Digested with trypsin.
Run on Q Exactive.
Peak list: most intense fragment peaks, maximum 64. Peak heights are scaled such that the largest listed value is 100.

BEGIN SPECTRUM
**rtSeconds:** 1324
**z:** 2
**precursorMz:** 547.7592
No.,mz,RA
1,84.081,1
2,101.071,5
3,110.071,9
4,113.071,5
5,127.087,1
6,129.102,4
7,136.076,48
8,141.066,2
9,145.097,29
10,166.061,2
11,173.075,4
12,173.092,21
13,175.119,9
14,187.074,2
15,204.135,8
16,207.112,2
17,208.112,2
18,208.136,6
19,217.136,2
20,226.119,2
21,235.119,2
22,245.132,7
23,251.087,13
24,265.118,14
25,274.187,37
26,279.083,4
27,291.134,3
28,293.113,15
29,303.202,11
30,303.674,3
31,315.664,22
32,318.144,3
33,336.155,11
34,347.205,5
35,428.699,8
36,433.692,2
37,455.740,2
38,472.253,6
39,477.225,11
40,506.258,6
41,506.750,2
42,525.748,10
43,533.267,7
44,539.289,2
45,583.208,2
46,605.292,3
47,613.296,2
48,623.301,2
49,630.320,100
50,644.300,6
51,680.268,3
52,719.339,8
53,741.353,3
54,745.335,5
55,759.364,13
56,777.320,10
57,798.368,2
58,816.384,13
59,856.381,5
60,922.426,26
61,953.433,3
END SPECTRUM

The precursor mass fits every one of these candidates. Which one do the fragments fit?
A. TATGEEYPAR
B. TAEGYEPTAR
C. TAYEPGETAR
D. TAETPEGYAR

Chosen: C (TAYEPGETAR). In terms of matched b and y ions, the counts are 3 for A, 4 for B, 9 for C and 3 for D.

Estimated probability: 0.99
Peaks accounted for: 175.119 (y1), 347.205 (y3), 533.267 (y5), 630.320 (y6), 315.664 (y6++), 759.364 (y7), 922.426 (y8), 173.092 (b2), 336.155 (b3), 613.296 (y6-NH3), 741.353 (y7-H2O), 318.144 (b3-H2O), 145.097 (a2), 265.118 (internal YE-CO), 293.113 (internal YE), 136.076 (immonium Y)